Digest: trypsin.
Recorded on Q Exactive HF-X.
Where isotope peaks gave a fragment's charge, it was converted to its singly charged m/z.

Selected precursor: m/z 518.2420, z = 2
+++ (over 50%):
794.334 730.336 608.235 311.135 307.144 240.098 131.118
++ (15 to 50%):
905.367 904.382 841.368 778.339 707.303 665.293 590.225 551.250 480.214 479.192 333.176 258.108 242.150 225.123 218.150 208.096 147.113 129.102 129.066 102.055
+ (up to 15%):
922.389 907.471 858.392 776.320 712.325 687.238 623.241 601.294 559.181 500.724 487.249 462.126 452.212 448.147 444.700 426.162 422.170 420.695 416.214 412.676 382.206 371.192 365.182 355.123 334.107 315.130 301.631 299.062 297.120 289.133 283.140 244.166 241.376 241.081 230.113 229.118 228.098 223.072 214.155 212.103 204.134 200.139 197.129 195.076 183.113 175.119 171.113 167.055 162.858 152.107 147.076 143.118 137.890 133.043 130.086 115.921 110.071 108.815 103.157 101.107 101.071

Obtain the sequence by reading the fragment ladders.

Precursor m/z = 518.2420, charge = 2+, neutral mass = 1034.469 Da.

We read the y series from the C-terminus, starting from water plus a proton (19.018):
y1 147.113: +128.095 = K
y2 218.150: +71.037 = A
y3 333.176: +115.026 = D
y4 480.214: +147.038 = M(+15.99)
y5 551.250: +71.036 = A
y6 665.293: +114.043 = N
y7 794.334: +129.041 = E
y8 922.389: +128.055 = Q
Beyond the last y ion, up to the whole peptide (MH+): 113.09 = L/I

Start at 1.007 (a proton) and follow the b series from the N-terminus:
b2 242.150: +241.143 = a gap that could be L/I + Q
b3 371.192: +129.042 = E

Peptide matched to the spectrum: LQENAM(ox)DAK, computed mass 1034.470 Da. The masses do not tell L from I, so that choice is not read from the ladders.

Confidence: 0.99
Peak assignments: 147.113 [y1], 218.150 [y2], 333.176 [y3], 480.214 [y4], 551.250 [y5], 665.293 [y6], 794.334 [y7], 922.389 [y8], 242.150 [b2], 371.192 [b3], 129.102 [y1-H2O], 130.086 [y1-NH3], 200.139 [y2-H2O], 416.214 [y4-CH4SO], 487.249 [y5-CH4SO], 601.294 [y6-CH4SO], 730.336 [y7-CH4SO], 776.320 [y7-H2O], 858.392 [y8-CH4SO], 904.382 [y8-H2O], 905.367 [y8-NH3], 225.123 [b2-NH3], 214.155 [a2], 297.120 [ENA-H2O internal], 315.130 [ENA internal], 334.107 [AM(ox)D internal], 448.147 [NAM(ox)D internal], 101.071 [imm. Q], 101.107 [imm. K], 102.055 [imm. E]